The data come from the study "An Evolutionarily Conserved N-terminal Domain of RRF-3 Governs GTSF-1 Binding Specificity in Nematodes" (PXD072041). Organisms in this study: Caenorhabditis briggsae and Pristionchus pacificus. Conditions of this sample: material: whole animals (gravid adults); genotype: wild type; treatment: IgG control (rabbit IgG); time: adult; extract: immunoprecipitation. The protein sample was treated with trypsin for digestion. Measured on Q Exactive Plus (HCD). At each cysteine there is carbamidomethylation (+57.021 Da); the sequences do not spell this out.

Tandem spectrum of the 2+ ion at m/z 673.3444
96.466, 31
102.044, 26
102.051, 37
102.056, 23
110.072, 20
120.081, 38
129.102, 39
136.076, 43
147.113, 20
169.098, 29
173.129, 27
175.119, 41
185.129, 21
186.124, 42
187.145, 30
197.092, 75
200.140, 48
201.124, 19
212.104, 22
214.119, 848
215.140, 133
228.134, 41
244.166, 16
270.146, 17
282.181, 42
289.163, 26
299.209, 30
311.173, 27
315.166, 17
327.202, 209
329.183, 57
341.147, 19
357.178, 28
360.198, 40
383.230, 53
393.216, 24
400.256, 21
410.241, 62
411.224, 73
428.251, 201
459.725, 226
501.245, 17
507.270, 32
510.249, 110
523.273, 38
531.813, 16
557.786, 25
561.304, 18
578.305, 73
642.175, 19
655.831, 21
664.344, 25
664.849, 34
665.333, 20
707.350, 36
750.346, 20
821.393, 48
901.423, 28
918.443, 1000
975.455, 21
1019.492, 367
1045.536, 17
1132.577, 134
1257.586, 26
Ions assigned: Imm-E = 102.056, Imm-F = 120.081, y(1)+ = 175.119, a(2)+ = 186.124, int. IT-CO = 187.145, b(2)-NH3+ = 197.092, int. NI-CO = 200.140, int. PN = 212.104, b(2)+ = 214.119, int. IT = 215.140, int. NI = 228.134, y(2)+ = 289.163, a(3)+ = 299.209, int. NIT-H2O = 311.173, b(3)+ = 327.202, int. NIT = 329.183, int. PNE = 341.147, y(3)+ = 360.198, a(4)+ = 400.256, b(4)-H2O+ = 410.241, b(4)-NH3+ = 411.224, b(4)+ = 428.251, y(8)++ = 459.725, y(9)-H2O++ = 501.245, y(4)+ = 507.270, y(9)++ = 510.249, y(10)-H2O++ = 557.786, y(5)+ = 578.305, parent-H2O++ = 664.344, parent-H2O++ isotope = 664.849, y(6)+ = 707.350, y(7)+ = 821.393, y(8)-NH3+ = 901.423, y(8)+ = 918.443, y(9)+ = 1019.492, y(10)+ = 1132.577
Best hit: VNITPNEAFANR - firm
Molecular formula: C58H92N18O19
Theoretical neutral mass: 1344.6786 Da
Precursor error: -3.2 ppm
Matched intensity: 85%
Backbone bonds with an ion: 10 of 11
Protein: Glutamate dehydrogenase (WBGene00304687, A0A8R1V652)
Species: Pristionchus pacificus
Precursor neutral mass: 1344.674 Da